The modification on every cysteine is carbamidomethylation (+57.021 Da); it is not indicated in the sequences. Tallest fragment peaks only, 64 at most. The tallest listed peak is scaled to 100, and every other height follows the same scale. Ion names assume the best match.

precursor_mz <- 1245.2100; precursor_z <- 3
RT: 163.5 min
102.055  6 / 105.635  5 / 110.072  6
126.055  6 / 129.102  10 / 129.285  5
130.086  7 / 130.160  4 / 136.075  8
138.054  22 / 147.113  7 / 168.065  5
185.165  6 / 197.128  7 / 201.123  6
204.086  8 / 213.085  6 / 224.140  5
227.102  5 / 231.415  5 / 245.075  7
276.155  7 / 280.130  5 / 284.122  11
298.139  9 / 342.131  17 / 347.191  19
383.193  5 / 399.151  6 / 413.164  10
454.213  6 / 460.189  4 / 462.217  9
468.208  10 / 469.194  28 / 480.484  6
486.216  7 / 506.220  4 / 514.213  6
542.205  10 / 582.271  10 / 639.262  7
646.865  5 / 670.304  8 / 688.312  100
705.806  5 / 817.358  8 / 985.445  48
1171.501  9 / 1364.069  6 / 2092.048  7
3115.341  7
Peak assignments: {"147.11": "y_1 +K", "276.16": "y_2 +E", "347.19": "y_3 +A", "462.22": "y_4 +D", "688.31": "y_6 +PE", "817.36": "y_7 +E", "985.45": "y_9 +PA", "1171.50": "y_11 +GE", "486.22": "b_4", "129.10": "y_1-18", "130.09": "y_1-17", "670.30": "y_6-18", "705.81": "y_14-17^2", "224.14": "b_2-18", "468.21": "b_4-18", "469.19": "b_4-17", "582.27": "b_5-17", "201.12": "internal LS", "227.10": "internal EP", "245.08": "internal ED", "280.13": "internal EPA-18", "284.12": "internal PGE", "298.14": "internal EPA", "342.13": "internal PED", "399.15": "internal PGED", "413.16": "internal PEDA", "542.21": "internal PEDAE", "639.26": "internal PAEPED", "102.06": "Imm-E", "136.08": "Imm-Y"}
Candidate: QLEDILSTYCVDNNQGGPGEDGAQGEPAEPEDAEK with an M+1 precursor
Certainty: 85%
Competing matches: other (15%)
Mods: only the fixed ones
Chemical formula: C153H234N42O65S
Calculated monoisotopic mass: 3731.6017 Da
Cleavages seen: 9 of 34
From protein: Alpha-taxilin (TXLNA, P40222)
Residues: 78-112
Taxon: Homo sapiens
Observed mass: 3732.608 Da (M+1 peak)
Order not shown by the fragments: Q1-D4, I5-Q24, G25-E26, P27-A28, P30-E31

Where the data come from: The sample is from Homo sapiens. Recorded for this sample: strain: HUVEC (primary human umbilical vein endothelial cells); material: endothelial cells; treatment: interleukin 1-beta; extract: cytoplasmic fraction; method: Q Exactive, data-dependent acquisition, label-free. The proteins had been digested by trypsin. MS2 fragmentation method: HCD.